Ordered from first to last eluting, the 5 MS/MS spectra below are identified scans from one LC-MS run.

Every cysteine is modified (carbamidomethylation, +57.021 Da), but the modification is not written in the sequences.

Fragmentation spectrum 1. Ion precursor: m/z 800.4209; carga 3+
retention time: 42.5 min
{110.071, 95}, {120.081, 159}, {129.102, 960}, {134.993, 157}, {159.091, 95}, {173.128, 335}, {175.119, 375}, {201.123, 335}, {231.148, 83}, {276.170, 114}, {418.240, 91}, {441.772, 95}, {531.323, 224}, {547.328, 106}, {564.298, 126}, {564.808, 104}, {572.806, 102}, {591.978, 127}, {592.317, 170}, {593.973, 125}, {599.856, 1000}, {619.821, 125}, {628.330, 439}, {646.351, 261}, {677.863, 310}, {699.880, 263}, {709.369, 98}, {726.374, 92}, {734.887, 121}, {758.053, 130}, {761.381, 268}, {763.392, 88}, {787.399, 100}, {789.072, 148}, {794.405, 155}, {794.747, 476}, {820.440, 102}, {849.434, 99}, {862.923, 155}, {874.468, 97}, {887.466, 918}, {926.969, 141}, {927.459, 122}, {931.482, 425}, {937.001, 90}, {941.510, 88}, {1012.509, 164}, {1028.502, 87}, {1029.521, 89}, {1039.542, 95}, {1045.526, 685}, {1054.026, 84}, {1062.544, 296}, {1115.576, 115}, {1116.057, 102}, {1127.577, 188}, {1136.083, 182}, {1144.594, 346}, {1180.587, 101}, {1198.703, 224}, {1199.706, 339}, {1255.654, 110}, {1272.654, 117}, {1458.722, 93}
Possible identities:
1. KFTGIKHEWQVNGLDDIKDR (confidence 99%)
Precursor mass error: +0.6 ppm
Intensity explained: 50%
Precursor neutral mass: 2398.241 Da
Interpreted peaks:
{110.071, 95} <imm. H>, {120.081, 159} <imm. F>, {129.102, 960} <?>, {134.993, 157} <?>, {159.091, 95} <imm. W>, {173.128, 335} <?>, {175.119, 375} <y1>, {201.123, 335} <?>, {231.148, 83} <?>, {276.170, 114} <b2>, {418.240, 91} <y3>, {441.772, 95} <?>, {531.323, 224} <y4>, {547.328, 106} <b5>, {564.298, 126} <b9(2+)>, {564.808, 104} <?>, {572.806, 102} <y10(2+)>, {591.978, 127} <?>, {592.317, 170} <?>, {593.973, 125} <?>, {599.856, 1000} <?>, {619.821, 125} <b10-17(2+)>, {628.330, 439} <b10(2+)>, {646.351, 261} <y5>, {677.863, 310} <b11(2+)>, {699.880, 263} <?>, {709.369, 98} <?>, {726.374, 92} <b12-17(2+)>, {734.887, 121} <b12(2+)>, {758.053, 130} <?>, {761.381, 268} <y6>, {763.392, 88} <b13(2+)>, {787.399, 100} <?>, {789.072, 148} <?>, {794.405, 155} <y13(2+)>, {794.747, 476} <parent-17(3+)>, {820.440, 102} <?>, {849.434, 99} <?>, {862.923, 155} <y14(2+)>, {874.468, 97} <y7>, {887.466, 918} <?>, {926.969, 141} <y15(2+)>, {927.459, 122} <?>, {931.482, 425} <y8>, {937.001, 90} <?>, {941.510, 88} <b8>, {1012.509, 164} <?>, {1028.502, 87} <y9-17>, {1029.521, 89} <?>, {1039.542, 95} <?>, {1045.526, 685} <y9>, {1054.026, 84} <y18-17(2+)>, {1062.544, 296} <y18(2+)>, {1115.576, 115} <?>, {1116.057, 102} <?>, {1127.577, 188} <b9>, {1136.083, 182} <y19(2+)>, {1144.594, 346} <y10>, {1180.587, 101} <?>, {1198.703, 224} <?>, {1199.706, 339} <?>, {1255.654, 110} <b10>, {1272.654, 117} <y11>, {1458.722, 93} <y12>

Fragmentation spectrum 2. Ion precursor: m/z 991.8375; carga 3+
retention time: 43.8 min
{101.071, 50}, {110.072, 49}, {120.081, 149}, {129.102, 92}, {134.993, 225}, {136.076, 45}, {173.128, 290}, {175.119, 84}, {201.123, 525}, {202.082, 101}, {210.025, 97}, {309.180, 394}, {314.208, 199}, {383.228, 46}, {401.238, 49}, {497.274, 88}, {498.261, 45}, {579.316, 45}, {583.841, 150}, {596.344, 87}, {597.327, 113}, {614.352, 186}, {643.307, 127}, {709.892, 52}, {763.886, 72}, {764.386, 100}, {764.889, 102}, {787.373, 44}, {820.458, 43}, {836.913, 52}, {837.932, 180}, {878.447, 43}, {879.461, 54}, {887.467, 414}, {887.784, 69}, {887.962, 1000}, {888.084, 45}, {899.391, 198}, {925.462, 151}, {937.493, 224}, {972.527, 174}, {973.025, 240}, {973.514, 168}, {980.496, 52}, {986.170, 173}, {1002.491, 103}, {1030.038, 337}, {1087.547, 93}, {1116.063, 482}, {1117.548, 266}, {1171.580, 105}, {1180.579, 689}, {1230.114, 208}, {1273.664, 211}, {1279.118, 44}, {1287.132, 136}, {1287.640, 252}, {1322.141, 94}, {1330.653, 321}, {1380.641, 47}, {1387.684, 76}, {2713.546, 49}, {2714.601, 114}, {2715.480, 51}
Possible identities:
1. SLLSNVEGDNAVPMQHN(deam)NRPTQPLKGR (confidence 85%)
2. SLLSNVEGDNAVPMQHNN(deam)RPTQPLKGR (confidence 10%)
Precursor mass error: +0.7 ppm
Intensity explained: 61%
Precursor neutral mass: 2972.491 Da
Interpreted peaks under the best match:
{101.071, 50} <imm. Q>, {110.072, 49} <imm. H>, {120.081, 149} <?>, {129.102, 92} <?>, {134.993, 225} <?>, {136.076, 45} <?>, {173.128, 290} <a2>, {175.119, 84} <y1>, {201.123, 525} <b2>, {202.082, 101} <SN internal>, {210.025, 97} <?>, {309.180, 394} <?>, {314.208, 199} <b3>, {383.228, 46} <b4-18>, {401.238, 49} <b4>, {497.274, 88} <b5-18>, {498.261, 45} <b5-17>, {579.316, 45} <?>, {583.841, 150} <y10(2+)>, {596.344, 87} <b6-18>, {597.327, 113} <b6-17>, {614.352, 186} <b6>, {643.307, 127} <?>, {709.892, 52} <y12(2+)>, {763.886, 72} <?>, {764.386, 100} <?>, {764.889, 102} <?>, {787.373, 44} <?>, {820.458, 43} <?>, {836.913, 52} <?>, {837.932, 180} <?>, {878.447, 43} <?>, {879.461, 54} <?>, {887.467, 414} <?>, {887.784, 69} <?>, {887.962, 1000} <y15(2+)>, {888.084, 45} <?>, {899.391, 198} <?>, {925.462, 151} <?>, {937.493, 224} <y16(2+)>, {972.527, 174} <?>, {973.025, 240} <y17(2+)>, {973.514, 168} <?>, {980.496, 52} <?>, {986.170, 173} <parent-17(3+)>, {1002.491, 103} <?>, {1030.038, 337} <y18(2+)>, {1087.547, 93} <y19(2+)>, {1116.063, 482} <y20(2+)>, {1117.548, 266} <?>, {1171.580, 105} <y21-18(2+)>, {1180.579, 689} <y21(2+)>, {1230.114, 208} <y22(2+)>, {1273.664, 211} <?>, {1279.118, 44} <?>, {1287.132, 136} <y23(2+)>, {1287.640, 252} <y23(2+) isotope>, {1322.141, 94} <y24-17(2+)>, {1330.653, 321} <y24(2+)>, {1380.641, 47} <?>, {1387.684, 76} <?>, {2713.546, 49} <?>, {2714.601, 114} <?>, {2715.480, 51} <?>

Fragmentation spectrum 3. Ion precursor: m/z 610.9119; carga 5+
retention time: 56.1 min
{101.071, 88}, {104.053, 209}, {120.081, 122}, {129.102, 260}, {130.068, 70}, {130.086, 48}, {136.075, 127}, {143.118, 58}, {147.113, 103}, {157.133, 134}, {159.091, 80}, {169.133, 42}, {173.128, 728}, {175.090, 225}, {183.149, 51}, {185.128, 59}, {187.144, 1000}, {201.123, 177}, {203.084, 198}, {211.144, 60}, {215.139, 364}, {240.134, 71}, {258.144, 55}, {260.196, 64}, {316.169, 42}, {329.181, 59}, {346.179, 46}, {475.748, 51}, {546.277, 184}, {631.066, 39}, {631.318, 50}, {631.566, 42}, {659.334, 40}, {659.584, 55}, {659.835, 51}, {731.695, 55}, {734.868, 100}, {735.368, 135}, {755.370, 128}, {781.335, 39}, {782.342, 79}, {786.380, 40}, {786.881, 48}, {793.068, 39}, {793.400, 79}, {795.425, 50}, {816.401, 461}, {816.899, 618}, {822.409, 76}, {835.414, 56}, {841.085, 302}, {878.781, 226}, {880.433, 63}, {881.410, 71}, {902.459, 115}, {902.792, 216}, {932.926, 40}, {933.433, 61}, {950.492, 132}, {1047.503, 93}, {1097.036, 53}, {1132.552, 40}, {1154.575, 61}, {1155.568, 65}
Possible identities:
1. TLMALGSLAVTKNDGHYRGDPNWFMKK (confidence 90%)
Precursor mass error: -1.1 ppm
Intensity explained: 49%
Precursor neutral mass: 3049.523 Da
Interpreted peaks:
{101.071, 88} <?>, {104.053, 209} <imm. M>, {120.081, 122} <imm. F>, {129.102, 260} <y1-18>, {130.068, 70} <?>, {130.086, 48} <y1-17>, {136.075, 127} <imm. Y>, {143.118, 58} <?>, {147.113, 103} <y1>, {157.133, 134} <?>, {159.091, 80} <imm. W>, {169.133, 42} <?>, {173.128, 728} <?>, {175.090, 225} <?>, {183.149, 51} <?>, {185.128, 59} <?>, {187.144, 1000} <a2>, {201.123, 177} <?>, {203.084, 198} <?>, {211.144, 60} <?>, {215.139, 364} <b2>, {240.134, 71} <LGS-18 internal>, {258.144, 55} <LGS internal>, {260.196, 64} <?>, {316.169, 42} <LMA internal>, {329.181, 59} <ALGS internal>, {346.179, 46} <b3>, {475.748, 51} <y7(2+)>, {546.277, 184} <?>, {631.066, 39} <?>, {631.318, 50} <?>, {631.566, 42} <?>, {659.334, 40} <?>, {659.584, 55} <?>, {659.835, 51} <?>, {731.695, 55} <y18(3+)>, {734.868, 100} <?>, {735.368, 135} <?>, {755.370, 128} <y19(3+)>, {781.335, 39} <?>, {782.342, 79} <?>, {786.380, 40} <?>, {786.881, 48} <?>, {793.068, 39} <y20(3+)>, {793.400, 79} <y20(3+) isotope>, {795.425, 50} <?>, {816.401, 461} <?>, {816.899, 618} <?>, {822.409, 76} <?>, {835.414, 56} <?>, {841.085, 302} <y22(3+)>, {878.781, 226} <y23(3+)>, {880.433, 63} <?>, {881.410, 71} <?>, {902.459, 115} <y24(3+)>, {902.792, 216} <y24(3+) isotope>, {932.926, 40} <y15(2+)>, {933.433, 61} <y15(2+) isotope>, {950.492, 132} <y7>, {1047.503, 93} <y17(2+)>, {1097.036, 53} <y18(2+)>, {1132.552, 40} <y19(2+)>, {1154.575, 61} <?>, {1155.568, 65} <?>

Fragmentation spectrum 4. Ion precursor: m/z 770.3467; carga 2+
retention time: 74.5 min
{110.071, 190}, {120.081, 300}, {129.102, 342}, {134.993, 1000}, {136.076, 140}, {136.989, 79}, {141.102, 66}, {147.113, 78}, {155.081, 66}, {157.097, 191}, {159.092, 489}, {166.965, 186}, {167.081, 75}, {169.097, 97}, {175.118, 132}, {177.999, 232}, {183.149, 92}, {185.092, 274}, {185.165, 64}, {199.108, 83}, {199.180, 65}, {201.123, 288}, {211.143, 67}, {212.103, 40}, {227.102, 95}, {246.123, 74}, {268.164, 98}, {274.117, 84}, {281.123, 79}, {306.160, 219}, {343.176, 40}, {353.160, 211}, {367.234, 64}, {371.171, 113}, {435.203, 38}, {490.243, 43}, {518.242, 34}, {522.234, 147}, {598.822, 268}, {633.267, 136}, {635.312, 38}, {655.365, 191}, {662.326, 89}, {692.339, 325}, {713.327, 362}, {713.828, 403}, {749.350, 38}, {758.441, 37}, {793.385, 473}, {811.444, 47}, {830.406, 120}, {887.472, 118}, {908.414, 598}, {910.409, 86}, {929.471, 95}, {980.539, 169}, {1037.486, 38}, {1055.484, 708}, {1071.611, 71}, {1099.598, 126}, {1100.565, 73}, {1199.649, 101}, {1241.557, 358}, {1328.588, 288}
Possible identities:
1. (carb)-APSWFDTGLSEMR (confidence 99%)
Precursor mass error: -2.3 ppm
Intensity explained: 57%
Precursor neutral mass: 1538.679 Da
Interpreted peaks:
{110.071, 190} <?>, {120.081, 300} <imm. F>, {129.102, 342} <?>, {134.993, 1000} <?>, {136.076, 140} <?>, {136.989, 79} <?>, {141.102, 66} <?>, {147.113, 78} <?>, {155.081, 66} <?>, {157.097, 191} <PS-28 internal>, {159.092, 489} <imm. W>, {166.965, 186} <?>, {167.081, 75} <PS-18 internal>, {169.097, 97} <?>, {175.118, 132} <y1>, {177.999, 232} <?>, {183.149, 92} <?>, {185.092, 274} <PS internal>, {185.165, 64} <?>, {199.108, 83} <?>, {199.180, 65} <?>, {201.123, 288} <LS internal>, {211.143, 67} <?>, {212.103, 40} <b2>, {227.102, 95} <?>, {246.123, 74} <SW-28 internal>, {268.164, 98} <?>, {274.117, 84} <SW internal>, {281.123, 79} <b3-18>, {306.160, 219} <y2>, {343.176, 40} <?>, {353.160, 211} <PSW-18 internal>, {367.234, 64} <?>, {371.171, 113} <PSW internal>, {435.203, 38} <y3>, {490.243, 43} <?>, {518.242, 34} <PSWF internal>, {522.234, 147} <y4>, {598.822, 268} <?>, {633.267, 136} <PSWFD internal>, {635.312, 38} <y5>, {655.365, 191} <?>, {662.326, 89} <?>, {692.339, 325} <y6>, {713.327, 362} <y12(2+)>, {713.828, 403} <y12(2+) isotope>, {749.350, 38} <?>, {758.441, 37} <?>, {793.385, 473} <y7>, {811.444, 47} <?>, {830.406, 120} <?>, {887.472, 118} <?>, {908.414, 598} <y8>, {910.409, 86} <?>, {929.471, 95} <?>, {980.539, 169} <?>, {1037.486, 38} <?>, {1055.484, 708} <y9>, {1071.611, 71} <?>, {1099.598, 126} <?>, {1100.565, 73} <?>, {1199.649, 101} <?>, {1241.557, 358} <y10>, {1328.588, 288} <y11>

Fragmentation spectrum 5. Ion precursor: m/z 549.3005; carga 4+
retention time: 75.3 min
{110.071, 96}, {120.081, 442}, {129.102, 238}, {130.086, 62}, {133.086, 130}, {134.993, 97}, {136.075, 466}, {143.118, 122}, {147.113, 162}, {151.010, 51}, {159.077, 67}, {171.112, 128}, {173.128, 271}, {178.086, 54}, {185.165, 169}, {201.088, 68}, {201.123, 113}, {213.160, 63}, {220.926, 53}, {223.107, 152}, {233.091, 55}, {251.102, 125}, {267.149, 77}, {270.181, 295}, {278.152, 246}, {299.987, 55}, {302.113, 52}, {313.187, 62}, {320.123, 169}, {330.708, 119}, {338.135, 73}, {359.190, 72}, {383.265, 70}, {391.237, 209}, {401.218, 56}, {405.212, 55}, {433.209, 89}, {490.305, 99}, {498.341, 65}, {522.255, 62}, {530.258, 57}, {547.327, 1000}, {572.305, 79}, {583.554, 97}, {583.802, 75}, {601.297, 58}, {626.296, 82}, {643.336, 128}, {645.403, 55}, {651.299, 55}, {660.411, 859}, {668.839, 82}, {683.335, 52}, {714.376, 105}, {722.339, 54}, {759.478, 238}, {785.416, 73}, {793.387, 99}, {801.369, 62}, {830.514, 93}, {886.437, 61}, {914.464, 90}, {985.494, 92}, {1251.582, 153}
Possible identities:
1. YSSLAEAASKADGLAVIGVLMK (confidence 99%)
Precursor mass error: +0.6 ppm
Intensity explained: 71%
Precursor neutral mass: 2193.173 Da
Interpreted peaks:
{110.071, 96} <?>, {120.081, 442} <?>, {129.102, 238} <y1-18>, {130.086, 62} <y1-17>, {133.086, 130} <?>, {134.993, 97} <?>, {136.075, 466} <imm. Y>, {143.118, 122} <GL-28 internal>, {147.113, 162} <y1>, {151.010, 51} <?>, {159.077, 67} <AS internal>, {171.112, 128} <GL internal>, {173.128, 271} <SL-28 internal>, {178.086, 54} <?>, {185.165, 169} <VI-28 internal>, {201.088, 68} <AE internal>, {201.123, 113} <SL internal>, {213.160, 63} <VI internal>, {220.926, 53} <?>, {223.107, 152} <a2>, {233.091, 55} <b2-18>, {251.102, 125} <b2>, {267.149, 77} <?>, {270.181, 295} <VIG internal>, {278.152, 246} <y2>, {299.987, 55} <?>, {302.113, 52} <?>, {313.187, 62} <?>, {320.123, 169} <b3-18>, {330.708, 119} <y6(2+)>, {338.135, 73} <b3>, {359.190, 72} <SSLA internal>, {383.265, 70} <IGVL internal>, {391.237, 209} <y3>, {401.218, 56} <?>, {405.212, 55} <?>, {433.209, 89} <b4-18>, {490.305, 99} <y4>, {498.341, 65} <?>, {522.255, 62} <b5>, {530.258, 57} <?>, {547.327, 1000} <y5>, {572.305, 79} <?>, {583.554, 97} <?>, {583.802, 75} <?>, {601.297, 58} <?>, {626.296, 82} <b13(2+)>, {643.336, 128} <?>, {645.403, 55} <?>, {651.299, 55} <b6>, {660.411, 859} <y6>, {668.839, 82} <?>, {683.335, 52} <?>, {714.376, 105} <?>, {722.339, 54} <b7>, {759.478, 238} <y7>, {785.416, 73} <?>, {793.387, 99} <?>, {801.369, 62} <?>, {830.514, 93} <y8>, {886.437, 61} <?>, {914.464, 90} <?>, {985.494, 92} <?>, {1251.582, 153} <b13>

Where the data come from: The sample comes from Homo sapiens. Experimental condition: run type: fraction series; material: ureter tissue; clinical group: healthy; extract: whole tissue protein extract, OFFGel isoelectric focusing prefractionation, tryptic digest; method: Q Exactive, 120 min reversed-phase gradient, DDA; fraction: OFFGel fraction 8. Proteolysis was carried out with trypsin. Frag. method: HCD.